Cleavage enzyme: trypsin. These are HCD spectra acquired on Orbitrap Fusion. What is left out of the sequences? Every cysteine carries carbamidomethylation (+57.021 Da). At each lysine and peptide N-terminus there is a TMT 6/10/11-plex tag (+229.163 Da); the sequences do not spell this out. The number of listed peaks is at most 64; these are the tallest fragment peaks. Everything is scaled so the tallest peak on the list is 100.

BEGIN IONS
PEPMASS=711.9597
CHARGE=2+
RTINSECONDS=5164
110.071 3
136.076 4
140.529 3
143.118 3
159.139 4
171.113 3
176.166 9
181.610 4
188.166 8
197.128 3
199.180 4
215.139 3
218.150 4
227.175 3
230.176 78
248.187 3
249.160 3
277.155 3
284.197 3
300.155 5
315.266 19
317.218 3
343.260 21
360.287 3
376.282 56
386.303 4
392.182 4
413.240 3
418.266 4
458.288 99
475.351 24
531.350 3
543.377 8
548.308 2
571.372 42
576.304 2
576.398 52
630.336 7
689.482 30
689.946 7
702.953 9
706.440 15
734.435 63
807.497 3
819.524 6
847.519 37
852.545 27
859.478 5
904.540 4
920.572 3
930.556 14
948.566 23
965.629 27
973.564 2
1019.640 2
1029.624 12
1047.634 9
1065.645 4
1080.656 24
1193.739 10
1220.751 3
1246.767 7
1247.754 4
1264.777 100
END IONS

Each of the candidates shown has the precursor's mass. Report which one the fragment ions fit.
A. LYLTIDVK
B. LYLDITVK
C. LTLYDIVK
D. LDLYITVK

Choose D, LDLYITVK. Per candidate, the matched b and y ions number 6 for A, 10 for B, 6 for C and 14 for D.

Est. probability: 0.99
Interpreted peaks:
- 458.29: b2
- 734.44: b4
- 376.28: y1
- 576.40: y3
- 571.37: b3
- 847.52: b5
- 689.48: y4
- 852.55: y5
- 965.63: y6
- 475.35: y2
- 1080.66: y7
- 948.57: b6
- 343.26: b1
- 315.27: a1
- 706.44: a4
- 930.56: b6-H2O
- 1029.62: b7-H2O
- 1047.63: b7
- 702.95: p-H2O++
- 543.38: a3
- 819.52: a5
- 418.27: y5-NH3++
- 136.08: Imm-Y
- 215.14: IT internal
- 920.57: a6
- 277.16: LY internal
- 197.13: IT-H2O internal
- 249.16: LY-CO internal
- 1019.64: a7